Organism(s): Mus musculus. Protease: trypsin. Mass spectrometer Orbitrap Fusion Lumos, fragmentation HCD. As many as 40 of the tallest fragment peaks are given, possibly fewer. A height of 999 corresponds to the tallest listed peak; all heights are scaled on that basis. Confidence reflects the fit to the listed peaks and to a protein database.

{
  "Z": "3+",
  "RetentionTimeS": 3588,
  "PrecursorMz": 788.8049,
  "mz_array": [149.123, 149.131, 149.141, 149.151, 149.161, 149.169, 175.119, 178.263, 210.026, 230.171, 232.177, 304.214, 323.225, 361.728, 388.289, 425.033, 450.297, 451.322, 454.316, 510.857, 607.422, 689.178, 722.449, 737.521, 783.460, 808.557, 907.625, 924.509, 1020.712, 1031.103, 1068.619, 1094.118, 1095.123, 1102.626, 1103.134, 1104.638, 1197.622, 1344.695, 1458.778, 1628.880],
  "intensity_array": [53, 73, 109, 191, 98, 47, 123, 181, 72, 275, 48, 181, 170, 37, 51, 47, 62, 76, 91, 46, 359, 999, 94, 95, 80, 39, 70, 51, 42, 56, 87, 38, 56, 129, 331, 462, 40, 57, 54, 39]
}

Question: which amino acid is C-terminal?
The residue is arginine (R).

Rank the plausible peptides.
(tmtpro)-K(tmtpro)AVLFC(cam)LSDDK(tmtpro)R
Estimated confidence: high, 99%

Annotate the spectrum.
607.42 [y2+], 304.21 [y2++], 175.12 [y1+], 737.52 [b1+], 722.45 [y3+], 454.32 [b3++], 907.63 [b3+], 1344.70 [y8+], 924.51 [y5+], 510.86 [b4++], 1020.71 [b4+], 1197.62 [y7+], 808.56 [b2+], 361.73 [y3++]

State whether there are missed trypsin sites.
Number missed: 2, directly after K1 and K11.